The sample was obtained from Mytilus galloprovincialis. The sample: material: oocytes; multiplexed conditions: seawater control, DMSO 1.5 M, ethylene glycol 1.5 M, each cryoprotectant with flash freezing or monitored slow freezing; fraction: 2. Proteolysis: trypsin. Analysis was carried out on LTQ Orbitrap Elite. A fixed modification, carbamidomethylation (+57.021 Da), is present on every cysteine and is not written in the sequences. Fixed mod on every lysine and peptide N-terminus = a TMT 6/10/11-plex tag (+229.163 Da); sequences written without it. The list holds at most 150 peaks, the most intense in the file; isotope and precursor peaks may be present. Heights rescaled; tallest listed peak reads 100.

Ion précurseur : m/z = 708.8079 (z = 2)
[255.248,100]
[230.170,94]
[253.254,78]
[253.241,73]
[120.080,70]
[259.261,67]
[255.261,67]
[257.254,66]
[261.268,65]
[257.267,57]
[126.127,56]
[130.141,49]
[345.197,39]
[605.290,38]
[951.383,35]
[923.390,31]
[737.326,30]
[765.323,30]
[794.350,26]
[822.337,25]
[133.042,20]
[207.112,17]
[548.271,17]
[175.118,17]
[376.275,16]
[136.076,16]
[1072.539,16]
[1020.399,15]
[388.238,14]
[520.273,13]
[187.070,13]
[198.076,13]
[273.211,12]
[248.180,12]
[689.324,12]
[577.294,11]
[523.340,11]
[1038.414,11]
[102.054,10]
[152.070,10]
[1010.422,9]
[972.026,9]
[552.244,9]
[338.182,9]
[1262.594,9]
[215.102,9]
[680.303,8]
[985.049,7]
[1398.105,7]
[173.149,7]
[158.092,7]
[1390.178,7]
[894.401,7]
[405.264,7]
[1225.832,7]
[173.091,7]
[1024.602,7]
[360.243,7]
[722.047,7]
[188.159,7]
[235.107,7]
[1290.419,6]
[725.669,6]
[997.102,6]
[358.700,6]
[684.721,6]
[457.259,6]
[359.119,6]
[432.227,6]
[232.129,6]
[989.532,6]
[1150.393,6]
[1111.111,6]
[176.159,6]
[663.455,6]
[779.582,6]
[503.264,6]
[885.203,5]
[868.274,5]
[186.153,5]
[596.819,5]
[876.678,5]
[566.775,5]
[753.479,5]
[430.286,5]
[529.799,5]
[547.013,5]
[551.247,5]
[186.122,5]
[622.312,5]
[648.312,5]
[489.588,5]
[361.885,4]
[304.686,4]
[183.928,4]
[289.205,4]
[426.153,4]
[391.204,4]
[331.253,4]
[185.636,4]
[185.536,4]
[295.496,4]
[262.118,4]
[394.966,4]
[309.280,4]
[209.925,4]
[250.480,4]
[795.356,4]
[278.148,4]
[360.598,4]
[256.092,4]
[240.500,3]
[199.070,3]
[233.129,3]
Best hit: GTCGCGESFNV
Est. probability: 99%
Modified residues: only the fixed ones | Molecular formula: C54[13C]4H90N15[15N]O21S2 | Calculated monoisotopic mass: 1415.6012 Da | Share of listed intensity explained: 35% | Source protein: Iron-sulfur cluster assembly 1 homolog, mitochondrial (MGAL_10B027896, A0A8B6FVR6) | Neutral mass: 1415.601 Da
Annotation:
m/z 102.054: imm. E
m/z 120.080: imm. F
m/z 126.127: tag reporter
m/z 130.141: tag reporter
m/z 133.042: imm. C(cam)
m/z 215.102: y2-NH3+
m/z 230.170: whole tag
m/z 232.129: y2+
m/z 360.243: a2+
m/z 388.238: b2+
m/z 520.273: a3+
m/z 548.271: b3+
m/z 577.294: a4+
m/z 605.290: b4+
m/z 737.326: a5+
m/z 765.323: b5+
m/z 794.350: a6+
m/z 795.356: a6+ iso1
m/z 822.337: b6+
m/z 923.390: a7+
m/z 951.383: b7+
m/z 1010.422: a8+
m/z 1020.399: b8-H2O+
m/z 1038.414: b8+